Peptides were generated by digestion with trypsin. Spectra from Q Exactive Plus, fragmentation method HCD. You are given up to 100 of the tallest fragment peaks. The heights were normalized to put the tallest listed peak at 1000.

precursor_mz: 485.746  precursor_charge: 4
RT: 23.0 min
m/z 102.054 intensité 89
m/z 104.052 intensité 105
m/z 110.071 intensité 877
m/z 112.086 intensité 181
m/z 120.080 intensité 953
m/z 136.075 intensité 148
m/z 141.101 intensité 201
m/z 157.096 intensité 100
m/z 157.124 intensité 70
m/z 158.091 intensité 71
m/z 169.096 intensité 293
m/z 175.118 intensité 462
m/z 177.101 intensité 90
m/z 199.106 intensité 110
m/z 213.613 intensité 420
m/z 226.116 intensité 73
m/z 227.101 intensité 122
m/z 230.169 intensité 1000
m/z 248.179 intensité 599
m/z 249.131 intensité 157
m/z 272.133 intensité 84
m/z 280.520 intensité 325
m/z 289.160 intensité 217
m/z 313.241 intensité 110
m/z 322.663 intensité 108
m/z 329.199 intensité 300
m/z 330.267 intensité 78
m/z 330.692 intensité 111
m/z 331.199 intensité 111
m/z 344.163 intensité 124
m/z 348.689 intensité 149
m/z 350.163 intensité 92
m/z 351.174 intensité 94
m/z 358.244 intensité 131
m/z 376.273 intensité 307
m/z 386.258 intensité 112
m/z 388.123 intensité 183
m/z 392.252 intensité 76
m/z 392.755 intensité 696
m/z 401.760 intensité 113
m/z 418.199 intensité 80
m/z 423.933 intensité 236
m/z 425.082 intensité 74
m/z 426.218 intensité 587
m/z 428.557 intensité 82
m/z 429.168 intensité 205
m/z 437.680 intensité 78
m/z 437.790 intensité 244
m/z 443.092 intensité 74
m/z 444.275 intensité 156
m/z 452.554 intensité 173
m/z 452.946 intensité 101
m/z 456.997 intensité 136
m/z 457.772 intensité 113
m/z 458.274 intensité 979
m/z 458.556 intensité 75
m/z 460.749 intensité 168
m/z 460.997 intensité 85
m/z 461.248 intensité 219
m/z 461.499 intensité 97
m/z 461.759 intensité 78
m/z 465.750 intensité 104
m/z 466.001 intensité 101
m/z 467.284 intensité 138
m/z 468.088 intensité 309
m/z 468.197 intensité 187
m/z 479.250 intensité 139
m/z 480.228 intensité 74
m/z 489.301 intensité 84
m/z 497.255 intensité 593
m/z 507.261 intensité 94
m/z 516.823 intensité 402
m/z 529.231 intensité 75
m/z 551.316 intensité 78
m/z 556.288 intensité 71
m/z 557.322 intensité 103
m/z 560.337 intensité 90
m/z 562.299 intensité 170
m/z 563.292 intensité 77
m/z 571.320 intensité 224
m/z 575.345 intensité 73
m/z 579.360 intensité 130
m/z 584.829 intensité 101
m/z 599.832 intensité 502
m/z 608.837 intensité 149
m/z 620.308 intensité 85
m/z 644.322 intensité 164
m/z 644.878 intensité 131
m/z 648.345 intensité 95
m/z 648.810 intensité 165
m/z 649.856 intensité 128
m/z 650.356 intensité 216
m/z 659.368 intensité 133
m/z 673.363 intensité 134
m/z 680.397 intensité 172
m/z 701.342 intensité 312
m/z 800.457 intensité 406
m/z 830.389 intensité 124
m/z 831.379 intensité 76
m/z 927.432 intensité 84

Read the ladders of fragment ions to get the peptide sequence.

Precursor neutral mass is 1938.955 Da (m/z 485.746, charge state 4+).

y series, reading in from the C-terminus, initial value water plus a proton (19.018):
y1 175.118: +156.100 = R
y2 289.160: +114.042 = N
y3 426.218: +137.058 = H
y4 497.255: +71.037 = A
y5 644.322: +147.067 = F
y6 701.342: +57.020 = G
y7 830.389: +129.047 = E
y8 927.432: +97.043 = P
MH+ minus the last y ion: 1012.53 = residues not identified by this step

Together the steps give [1012.53 Da]PEGFAHNR, with each open stretch written as its mass.

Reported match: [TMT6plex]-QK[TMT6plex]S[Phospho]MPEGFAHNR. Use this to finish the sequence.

1012.53 = [TMT6plex]-QK[TMT6plex]S[Phospho]M (calculated 1012.518)
Total: 1938.954 Da calculated, 1938.955 Da from the precursor.

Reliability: 0.99
Ion assignments:
102.054 immonium E
104.052 immonium M
110.071 immonium H
112.086 immonium R-NH3
120.080 immonium F
158.091 y1-NH3
175.118 y1
199.106 PE-CO internal
213.613 y3²⁺
227.101 PE internal
230.169 intact tag
249.131 y4²⁺
272.133 y2-NH3
289.160 y2
322.663 y5²⁺
351.174 y6²⁺
358.244 b2²⁺
392.755 b3-H3PO4²⁺
426.218 y3
458.274 b4-H3PO4²⁺
461.248 parent-H3PO4⁴⁺
461.499 parent-H3PO4⁴⁺+i
480.228 y4-NH3
497.255 y4
507.261 b4²⁺
571.320 b6-H3PO4²⁺
599.832 b7-H3PO4²⁺
620.308 b6²⁺
644.322 y5
673.363 b8-H3PO4²⁺
701.342 y6
830.389 y7
927.432 y8